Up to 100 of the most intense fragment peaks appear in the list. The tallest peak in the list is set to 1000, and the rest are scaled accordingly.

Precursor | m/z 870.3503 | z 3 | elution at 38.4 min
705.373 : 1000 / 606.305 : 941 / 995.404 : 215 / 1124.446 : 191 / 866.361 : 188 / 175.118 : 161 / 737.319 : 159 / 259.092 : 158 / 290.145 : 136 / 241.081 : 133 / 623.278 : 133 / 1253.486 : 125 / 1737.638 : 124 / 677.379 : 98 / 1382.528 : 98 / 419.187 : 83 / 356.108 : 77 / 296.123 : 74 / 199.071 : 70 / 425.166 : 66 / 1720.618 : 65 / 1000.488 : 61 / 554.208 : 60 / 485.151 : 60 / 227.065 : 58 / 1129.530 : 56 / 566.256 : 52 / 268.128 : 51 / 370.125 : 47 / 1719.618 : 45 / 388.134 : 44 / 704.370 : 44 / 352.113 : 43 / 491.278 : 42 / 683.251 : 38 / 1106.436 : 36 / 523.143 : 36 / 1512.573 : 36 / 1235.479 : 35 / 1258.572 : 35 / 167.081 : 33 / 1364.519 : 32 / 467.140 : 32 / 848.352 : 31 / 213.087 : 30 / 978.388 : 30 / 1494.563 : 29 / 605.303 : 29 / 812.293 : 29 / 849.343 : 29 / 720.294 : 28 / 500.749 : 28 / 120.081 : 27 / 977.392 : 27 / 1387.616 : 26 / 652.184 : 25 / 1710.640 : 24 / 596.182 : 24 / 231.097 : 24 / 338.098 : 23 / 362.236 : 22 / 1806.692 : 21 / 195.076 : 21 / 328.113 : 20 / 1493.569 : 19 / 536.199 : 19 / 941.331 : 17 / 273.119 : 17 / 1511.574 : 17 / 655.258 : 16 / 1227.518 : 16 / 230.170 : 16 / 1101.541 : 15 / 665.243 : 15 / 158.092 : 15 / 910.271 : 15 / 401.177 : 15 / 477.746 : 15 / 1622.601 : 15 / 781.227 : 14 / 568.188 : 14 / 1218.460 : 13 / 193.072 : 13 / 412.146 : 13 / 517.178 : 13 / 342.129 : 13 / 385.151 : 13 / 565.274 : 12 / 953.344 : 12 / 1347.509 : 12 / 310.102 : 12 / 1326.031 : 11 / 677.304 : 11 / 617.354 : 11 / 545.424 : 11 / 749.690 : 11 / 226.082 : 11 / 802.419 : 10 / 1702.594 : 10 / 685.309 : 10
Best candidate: (tmtpro)-GEDVPS(ph)EEEEEEENGFEDR (prob. 99%)
PTMs: a TMTpro tag on the N-terminus and phosphorylation on S6
Share of listed intensity explained: 78%
Bonds covered: 17 of 18
From protein: RNA-binding protein NOB1 (NOB1, Q9ULX3)
Protein positions: 179-197
Precursor neutral mass: 2608.029 Da
Stretches of unproven order: S6-E7
What each peak is: [(175.118, "y1 +R"), (290.145, "y2 +D"), (419.187, "y3 +E"), (566.256, "y4 +F"), (623.278, "y5 +G"), (737.319, "y6 +N"), (866.361, "y7 +E"), (995.404, "y8 +E"), (1124.446, "y9 +E"), (1253.486, "y10 +E"), (1382.528, "y11 +E"), (1511.574, "y12 +E"), (362.236, "b1 +(tmtpro)-G"), (491.278, "b2 +E"), (606.305, "b3 +D"), (705.373, "b4 +V"), (802.419, "b5 +P"), (1227.518, "b8 +S(ph)EE"), (158.092, "y1-NH3"), (273.119, "y2-NH3"), (401.177, "y3-H2O"), (720.294, "y6-NH3"), (848.352, "y7-H2O"), (849.343, "y7-NH3"), (977.392, "y8-H2O"), (1106.436, "y9-H2O"), (554.208, "y9-NH3++"), (1235.479, "y10-H2O"), (1364.519, "y11-H2O"), (683.251, "y11-NH3++"), (1493.569, "y12-H2O"), (1622.601, "y13-H2O"), (812.293, "y13-NH3++"), (1806.692, "y15-H3PO4"), (1000.488, "b7-H3PO4"), (1129.530, "b8-H3PO4"), (1258.572, "b9-H3PO4"), (1387.616, "b10-H3PO4"), (677.379, "a4"), (231.097, "internal EE-CO"), (241.081, "internal EE-H2O"), (259.092, "internal EE"), (370.125, "internal EEE-H2O"), (388.134, "internal EEE"), (517.178, "internal EEEE"), (523.143, "internal PS(ph)EE"), (652.184, "internal PS(ph)EEE"), (781.227, "internal PS(ph)EEEE"), (120.081, "F immonium"), (978.388, "y8-H2O isotope"), (1494.563, "y12-H2O isotope")]

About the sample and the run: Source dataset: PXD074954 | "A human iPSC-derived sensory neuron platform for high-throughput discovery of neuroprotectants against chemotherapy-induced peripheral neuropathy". The sample analysed here came from Homo sapiens. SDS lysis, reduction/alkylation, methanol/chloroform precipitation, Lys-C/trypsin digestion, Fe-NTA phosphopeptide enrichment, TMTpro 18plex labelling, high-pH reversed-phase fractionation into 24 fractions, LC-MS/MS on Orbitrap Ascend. Sample conditions: run type: fraction series; extract: Fe-NTA phosphopeptide enrichment; fraction: 16. Proteolytic enzyme: trypsin. Instrument used: Orbitrap Ascend. Fragmentation used: HCD.